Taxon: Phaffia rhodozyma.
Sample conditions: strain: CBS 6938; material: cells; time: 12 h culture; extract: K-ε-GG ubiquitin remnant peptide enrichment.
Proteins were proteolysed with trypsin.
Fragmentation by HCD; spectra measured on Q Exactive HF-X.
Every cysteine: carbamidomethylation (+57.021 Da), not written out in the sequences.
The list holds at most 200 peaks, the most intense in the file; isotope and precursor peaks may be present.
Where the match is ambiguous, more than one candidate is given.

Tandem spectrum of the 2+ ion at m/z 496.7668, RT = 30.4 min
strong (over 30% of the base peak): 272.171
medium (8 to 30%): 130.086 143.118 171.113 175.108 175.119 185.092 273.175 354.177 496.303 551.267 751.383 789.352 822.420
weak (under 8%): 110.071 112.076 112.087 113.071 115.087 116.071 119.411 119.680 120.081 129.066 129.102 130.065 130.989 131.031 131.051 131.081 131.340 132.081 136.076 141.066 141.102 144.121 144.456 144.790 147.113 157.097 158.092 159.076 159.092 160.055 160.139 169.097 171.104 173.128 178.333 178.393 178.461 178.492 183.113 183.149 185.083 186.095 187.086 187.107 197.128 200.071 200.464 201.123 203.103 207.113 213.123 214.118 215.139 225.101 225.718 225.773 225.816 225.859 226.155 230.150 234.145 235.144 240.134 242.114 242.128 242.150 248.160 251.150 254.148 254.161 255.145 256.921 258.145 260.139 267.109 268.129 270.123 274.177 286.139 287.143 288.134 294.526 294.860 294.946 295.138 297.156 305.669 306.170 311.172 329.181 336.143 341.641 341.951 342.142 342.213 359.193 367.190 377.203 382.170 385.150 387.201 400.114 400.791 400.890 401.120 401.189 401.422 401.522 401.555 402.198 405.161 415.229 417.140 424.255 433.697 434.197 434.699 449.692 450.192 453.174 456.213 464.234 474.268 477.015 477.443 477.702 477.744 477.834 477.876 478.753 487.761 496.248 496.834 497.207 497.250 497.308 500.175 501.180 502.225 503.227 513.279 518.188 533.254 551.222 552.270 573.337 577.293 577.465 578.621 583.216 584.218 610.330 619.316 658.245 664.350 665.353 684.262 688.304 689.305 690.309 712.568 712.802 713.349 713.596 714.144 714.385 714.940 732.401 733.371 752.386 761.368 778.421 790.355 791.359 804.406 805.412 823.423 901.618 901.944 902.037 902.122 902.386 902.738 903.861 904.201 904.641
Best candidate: GLASISSETK
How sure: near certain, 99%
Also possible: none in contention
PTMs: none
Formula: C41H73N11O17
Theoretical neutral mass: 991.5186 Da
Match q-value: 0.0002
From protein: Acetyltransferase component of pyruvate dehydrogenase complex (A0A0F7SEG7)
Taxon: Phaffia rhodozyma
Residues the ladder does not order: G1-L2
Annotated peaks:
  129.102 y1-H2O+
  130.086 y1-NH3+
  143.118 a2+
  144.121 a2+ isotope
  147.113 y1+
  171.113 b2+
  230.150 y2-H2O+
  242.150 b3+
  248.160 y2+
  311.172 b4-H2O+
  329.181 b4+
  359.193 y3-H2O+
  367.190 y7-H2O++
  377.203 y3+
  405.161 internal-SSET
  424.255 b5-H2O+
  464.234 y4+
  487.761 precursor-H2O++
  533.254 y5-H2O+
  551.267 y5+
  552.270 y5+ isotope
  664.350 y6+
  665.353 y6+ isotope
  733.371 y7-H2O+
  751.383 y7+
  752.386 y7+ isotope
  804.406 y8-H2O+
  805.412 y8-H2O+ isotope
  822.420 y8+
  823.423 y8+ isotope
Probable second peptide in the scan: TTTWDDPR (2+, m/z 496.23): y1+ 175.119, b2+ 203.103, y2+ 272.171, y3+ 387.201, y4+ 502.225, y5+ 688.304, y6+ 789.352